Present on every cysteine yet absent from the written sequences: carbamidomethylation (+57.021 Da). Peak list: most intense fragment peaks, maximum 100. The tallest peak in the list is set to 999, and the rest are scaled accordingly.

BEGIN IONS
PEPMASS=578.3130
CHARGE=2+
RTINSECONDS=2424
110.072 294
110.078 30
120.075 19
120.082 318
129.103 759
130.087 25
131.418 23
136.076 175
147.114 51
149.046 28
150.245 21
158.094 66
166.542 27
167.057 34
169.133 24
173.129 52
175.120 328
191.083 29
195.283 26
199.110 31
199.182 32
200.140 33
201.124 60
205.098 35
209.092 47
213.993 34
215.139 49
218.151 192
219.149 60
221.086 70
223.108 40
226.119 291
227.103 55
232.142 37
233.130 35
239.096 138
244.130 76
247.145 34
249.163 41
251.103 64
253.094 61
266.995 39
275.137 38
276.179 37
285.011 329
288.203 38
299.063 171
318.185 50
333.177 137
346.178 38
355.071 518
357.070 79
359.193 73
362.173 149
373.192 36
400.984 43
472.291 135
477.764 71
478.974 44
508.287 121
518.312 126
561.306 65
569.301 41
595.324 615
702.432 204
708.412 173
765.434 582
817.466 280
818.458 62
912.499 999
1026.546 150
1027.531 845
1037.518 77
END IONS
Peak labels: 175.120 = y1 | 232.142 = y2 | 508.287 = y4 | 595.324 = y5 | 708.412 = y6 | 765.434 = y7 | 912.499 = y8 | 1027.531 = y9 | 244.130 = b2 | 561.306 = b5 | 158.094 = y1-NH3 | 226.119 = b2-H2O | 227.103 = b2-NH3 | 373.192 = b3-H2O | 173.129 = int. IS-CO | 201.124 = int. IS | 205.098 = int. FG | 223.108 = int. SY-CO | 251.103 = int. SY | 318.185 = int. FGI | 120.082 = immonium F | 136.076 = immonium Y
Best match: KN[Deamidated]FGISYLGR
Posterior probability: 99%
Runners-up: none
Modified residues: deamidation on N2 | Chemical formula: C53H82N14O15 | Error: +2.6 ppm | Share of listed intensity explained: 50% | Cleavages seen: 8 of 9 | From protein: TBC1 domain family member 25 (TBC1D25, Q3MII6) | Location: 80-89 | Species: Homo sapiens | Measured neutral mass: 1154.611 Da | Order taken from the database: Y7-L8

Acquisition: organism=Homo sapiens. The digest was prepared with trypsin. The peptide ions were fragmented by HCD.